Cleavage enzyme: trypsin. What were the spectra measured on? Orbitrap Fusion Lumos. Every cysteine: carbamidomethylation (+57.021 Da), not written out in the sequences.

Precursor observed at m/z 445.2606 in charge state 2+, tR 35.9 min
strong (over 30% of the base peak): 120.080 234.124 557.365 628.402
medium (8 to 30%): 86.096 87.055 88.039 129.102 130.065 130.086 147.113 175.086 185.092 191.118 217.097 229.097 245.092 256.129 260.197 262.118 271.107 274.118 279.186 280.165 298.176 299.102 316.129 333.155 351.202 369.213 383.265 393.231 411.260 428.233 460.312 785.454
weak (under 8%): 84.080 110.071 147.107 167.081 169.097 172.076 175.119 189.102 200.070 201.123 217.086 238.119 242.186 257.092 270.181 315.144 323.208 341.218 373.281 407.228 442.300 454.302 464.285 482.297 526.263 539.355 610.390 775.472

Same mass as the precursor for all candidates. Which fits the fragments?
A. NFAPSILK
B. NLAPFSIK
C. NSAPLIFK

Answer: A
Matches (b and y ions) = 10 for A, 3 for B and 2 for C.

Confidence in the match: high
Peak identities:
- 84.080: imm(K-17)
- 86.096: imm(L/I)
- 87.055: a1
- 120.080: imm(F)
- 129.102: y1-18
- 130.086: y1-17
- 147.113: y1
- 167.081: internal PS-18
- 169.097: internal AP
- 185.092: internal PS
- 201.123: internal SI
- 234.124: a2
- 238.119: internal APS-18
- 242.186: y2-18
- 245.092: b2-17
- 256.129: internal APS
- 260.197: y2
- 262.118: b2
- 270.181: y5-18^2
- 279.186: y5^2
- 280.165: internal PSI-18
- 298.176: internal PSI
- 315.144: b3-18
- 316.129: b3-17
- 333.155: b3
- 369.213: internal APSI
- 373.281: y3
- 411.260: internal PSIL
- 442.300: y4-18
- 460.312: y4
- 539.355: y5-18
- 557.365: y5
- 610.390: y6-18
- 628.402: y6
- 775.472: y7